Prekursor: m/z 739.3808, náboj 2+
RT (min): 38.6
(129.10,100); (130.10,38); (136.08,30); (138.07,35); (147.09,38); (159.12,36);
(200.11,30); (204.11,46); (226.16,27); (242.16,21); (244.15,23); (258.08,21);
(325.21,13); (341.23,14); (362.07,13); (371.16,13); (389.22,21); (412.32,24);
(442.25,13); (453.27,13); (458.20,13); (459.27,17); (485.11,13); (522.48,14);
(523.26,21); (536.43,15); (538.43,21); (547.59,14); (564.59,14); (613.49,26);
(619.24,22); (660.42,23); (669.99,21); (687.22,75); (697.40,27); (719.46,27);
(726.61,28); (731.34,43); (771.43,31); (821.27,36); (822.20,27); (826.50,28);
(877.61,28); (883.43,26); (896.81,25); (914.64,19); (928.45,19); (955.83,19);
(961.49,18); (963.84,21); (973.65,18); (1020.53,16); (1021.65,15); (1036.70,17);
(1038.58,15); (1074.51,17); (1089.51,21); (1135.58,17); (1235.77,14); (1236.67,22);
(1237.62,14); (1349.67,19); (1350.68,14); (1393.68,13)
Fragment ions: 129.10 [y1-H2O], 147.09 [y1], 226.16 [b2-H2O], 244.15 [b2], 258.08 [y2-H2O], 325.21 [b3-H2O], 371.16 [y3-H2O], 389.22 [y3], 458.20 [b4], 731.34 [parent-NH3++], 1020.53 [y8], 1089.51 [b9], 1135.58 [y9], 1349.67 [y11], 1350.68 [y11 M+1]
Assignment: KDVDIQEFNLEK (prob. 99%)
PTMs: none
Formula: C65H104N16O23
Intensity explained: 26%
Bonds covered: 6 of 11
From protein: 40S small subunit processome assembly factor 1 (Fsaf1, Q8CIL4)
Species: Mus musculus
Residues the ladder does not order: I5-N9, L10-E11

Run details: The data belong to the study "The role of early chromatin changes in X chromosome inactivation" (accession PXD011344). Taxon: Mus musculus. Experimental condition: strain: TX1072 female embryonic stem cell line or derived clone; material: embryonic stem cell nuclear extract; extract: anti-FLAG immunoprecipitation, on-bead digest. The sample was digested using trypsin. Precursors were fragmented using HCD; instrument: Orbitrap Fusion. Low-resolution MS/MS; allow 0.5 m/z on fragment masses.